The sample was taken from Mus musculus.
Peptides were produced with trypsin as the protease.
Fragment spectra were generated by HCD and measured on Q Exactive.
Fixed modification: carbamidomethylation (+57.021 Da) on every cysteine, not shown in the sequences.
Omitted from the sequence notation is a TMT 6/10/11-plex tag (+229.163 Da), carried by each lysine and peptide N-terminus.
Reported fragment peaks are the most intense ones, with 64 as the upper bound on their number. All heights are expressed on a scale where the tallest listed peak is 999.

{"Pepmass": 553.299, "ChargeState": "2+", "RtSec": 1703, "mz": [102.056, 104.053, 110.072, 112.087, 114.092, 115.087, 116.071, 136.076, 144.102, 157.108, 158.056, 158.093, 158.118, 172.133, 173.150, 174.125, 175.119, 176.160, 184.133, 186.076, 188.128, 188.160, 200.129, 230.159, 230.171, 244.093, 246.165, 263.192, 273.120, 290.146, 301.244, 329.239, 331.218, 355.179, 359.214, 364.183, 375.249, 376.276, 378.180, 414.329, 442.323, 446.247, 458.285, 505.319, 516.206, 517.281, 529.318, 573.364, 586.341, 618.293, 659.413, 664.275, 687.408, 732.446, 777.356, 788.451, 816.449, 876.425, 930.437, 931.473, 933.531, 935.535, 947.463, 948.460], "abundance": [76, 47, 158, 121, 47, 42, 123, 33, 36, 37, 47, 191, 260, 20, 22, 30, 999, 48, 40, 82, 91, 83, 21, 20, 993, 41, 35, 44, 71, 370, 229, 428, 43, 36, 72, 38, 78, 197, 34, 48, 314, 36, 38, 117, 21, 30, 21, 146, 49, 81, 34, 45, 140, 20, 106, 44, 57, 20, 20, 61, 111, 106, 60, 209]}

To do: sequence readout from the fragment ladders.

Precursor at m/z 553.299 and 2+, hence neutral mass 1104.583 Da.

y ladder as read from the C-terminus, with water plus a proton (19.018) as the base:
y1 175.119: +156.101 = R
y2 290.146: +115.027 = D
y(n) 664.275: +374.129 = a gap, not read here
y(n) 777.356: +113.081 = L/I
From the end of the y ladder to the whole peptide (MH+): 328.23 = V with the terminal +229.16

b ions, from the N-terminus, starting at a proton (1.007):
b1 329.239: +328.232 = V with the terminal +229.16
b2 442.323: +113.084 = L/I
b3 573.364: +131.041 = M
b4 687.408: +114.044 = N
b5 816.449: +129.041 = E
b6 931.473: +115.024 = D
MH+ minus water minus the last b ion: 156.11 = R

The matched sequence, VIMNEDR, has a theoretical mass of 1104.580 Da. Telling L from I takes more than these masses.

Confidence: 99%
Fragment annotation: [(102.056, "imm(E)"), (104.053, "imm(M)"), (112.087, "imm(R-NH3)"), (157.108, "y(1)-H2O"), (158.093, "y(1)-NH3"), (175.119, "y(1)"), (230.171, "cleaved tag"), (244.093, "int. NE"), (273.120, "y(2)-NH3"), (290.146, "y(2)"), (301.244, "a(1)"), (329.239, "b(1)"), (414.329, "a(2)"), (442.323, "b(2)"), (516.206, "y(4)-NH3"), (573.364, "b(3)"), (659.413, "a(4)"), (664.275, "y(5)"), (687.408, "b(4)"), (777.356, "y(6)"), (788.451, "a(5)"), (816.449, "b(5)"), (931.473, "b(6)")]